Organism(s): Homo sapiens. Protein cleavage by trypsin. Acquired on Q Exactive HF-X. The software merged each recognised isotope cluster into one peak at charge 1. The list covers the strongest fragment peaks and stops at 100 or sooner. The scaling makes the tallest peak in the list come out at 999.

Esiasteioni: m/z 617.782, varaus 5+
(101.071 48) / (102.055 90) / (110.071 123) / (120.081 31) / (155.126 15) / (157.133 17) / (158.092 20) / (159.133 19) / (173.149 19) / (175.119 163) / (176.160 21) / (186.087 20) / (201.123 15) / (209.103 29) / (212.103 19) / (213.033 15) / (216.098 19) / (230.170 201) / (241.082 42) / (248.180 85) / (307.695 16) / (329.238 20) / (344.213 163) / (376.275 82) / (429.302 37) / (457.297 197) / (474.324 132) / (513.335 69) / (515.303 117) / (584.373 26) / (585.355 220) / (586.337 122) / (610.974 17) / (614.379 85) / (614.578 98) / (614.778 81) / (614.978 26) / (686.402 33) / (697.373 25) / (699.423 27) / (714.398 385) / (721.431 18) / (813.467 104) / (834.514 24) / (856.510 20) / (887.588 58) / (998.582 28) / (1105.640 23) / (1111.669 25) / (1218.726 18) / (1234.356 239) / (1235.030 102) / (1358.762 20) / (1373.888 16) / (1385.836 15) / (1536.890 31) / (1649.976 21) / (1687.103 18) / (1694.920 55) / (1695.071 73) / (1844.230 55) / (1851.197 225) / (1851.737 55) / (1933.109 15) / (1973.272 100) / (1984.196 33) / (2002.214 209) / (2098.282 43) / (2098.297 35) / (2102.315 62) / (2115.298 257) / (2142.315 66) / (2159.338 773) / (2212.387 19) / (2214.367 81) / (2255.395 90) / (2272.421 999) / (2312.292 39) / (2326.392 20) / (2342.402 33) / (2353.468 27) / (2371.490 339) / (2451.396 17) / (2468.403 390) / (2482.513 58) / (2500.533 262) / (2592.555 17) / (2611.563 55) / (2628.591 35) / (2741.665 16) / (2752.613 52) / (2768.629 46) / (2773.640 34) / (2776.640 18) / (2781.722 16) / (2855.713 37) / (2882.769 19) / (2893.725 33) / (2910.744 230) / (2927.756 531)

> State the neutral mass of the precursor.
A neutral mass of 3083.874 Da follows from (m/z − 1.00728) × 5.

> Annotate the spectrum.
y1 +R at 175.119 | y5 at 887.588 | y7 +K(+229.16)E at 1373.888 | y9 +K(+229.16)L at 1844.230 | y10 +E at 1973.272 | y11 +E at 2102.315 | y12 +G at 2159.338 | y13 +L at 2272.421 | y14 +V at 2371.490 | y15 +E at 2500.533 | y16 +Q at 2628.591 | y17 +L at 2741.665 | b1 +(+229.16)-N at 344.213 | b2 +L at 457.297 | b3 +Q at 585.355 | b4 +E at 714.398 | b5 +V at 813.467 | b11++ at 856.510 | b16 at 2781.722 | b17 +E at 2910.744 | y1-NH3 at 158.092 | y12-NH3 at 2142.315 | y13-NH3 at 2255.395 | y14-H2O at 2353.468 | y15-H2O at 2482.513 | y16-NH3 at 2611.563 | b4-NH3 at 697.373 | b17-NH3 at 2893.725 | a2 at 429.302 | a4 at 686.402 | a17 at 2882.769 | parent-NH3^5 at 614.379 | Imm-Q at 101.071 | Imm-E at 102.055 | tag ion at 230.170 | parent-NH3^5 13C at 614.578 | parent-NH3^5 13C2 at 614.778 | parent-NH3^5 13C3 at 614.978

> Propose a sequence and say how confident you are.
(+229.16)-NLQEVLGEEK(+229.16)LK(+229.16)EILK(+229.16)ER
Estimated confidence: 0.99

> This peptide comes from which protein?
Tyrosine--tRNA ligase, cytoplasmic (YARS1, P54577), residues 17 to 34.

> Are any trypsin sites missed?
Yes: after K10, K12 and K16 (3 in all).

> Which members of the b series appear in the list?
b1, b2, b3, b4, b5, b11, b16 and b17.

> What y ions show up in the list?
y1, y5, y7, y9, y10, y11, y12, y13, y14, y15, y16 and y17.